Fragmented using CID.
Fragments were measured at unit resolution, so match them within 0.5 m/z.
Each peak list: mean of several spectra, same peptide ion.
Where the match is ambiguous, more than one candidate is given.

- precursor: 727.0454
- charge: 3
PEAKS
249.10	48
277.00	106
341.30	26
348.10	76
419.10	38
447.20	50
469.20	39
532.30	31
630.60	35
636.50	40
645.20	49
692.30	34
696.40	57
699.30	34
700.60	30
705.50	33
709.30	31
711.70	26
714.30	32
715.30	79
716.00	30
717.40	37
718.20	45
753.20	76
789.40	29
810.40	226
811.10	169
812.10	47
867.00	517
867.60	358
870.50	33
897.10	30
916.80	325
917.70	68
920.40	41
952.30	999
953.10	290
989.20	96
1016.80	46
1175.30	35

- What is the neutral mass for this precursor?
  2178.114 Da, i.e. (m/z − 1.00728) × 3.

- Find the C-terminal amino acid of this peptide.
  It is lysine (K).

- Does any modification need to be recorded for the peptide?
  No modifications to list.

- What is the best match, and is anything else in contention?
  FEAVLDLMQQLQDLGHPPK
Assignment confidence: 0.99
Next best: none

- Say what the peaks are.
  341.30	y3
696.40	y12^2
753.20	y13^2
810.40	y14^2
867.00	y15^2
916.80	y16^2
952.30	y17^2
277.00	b2
348.10	b3
447.20	b4
249.10	a2
532.30	a5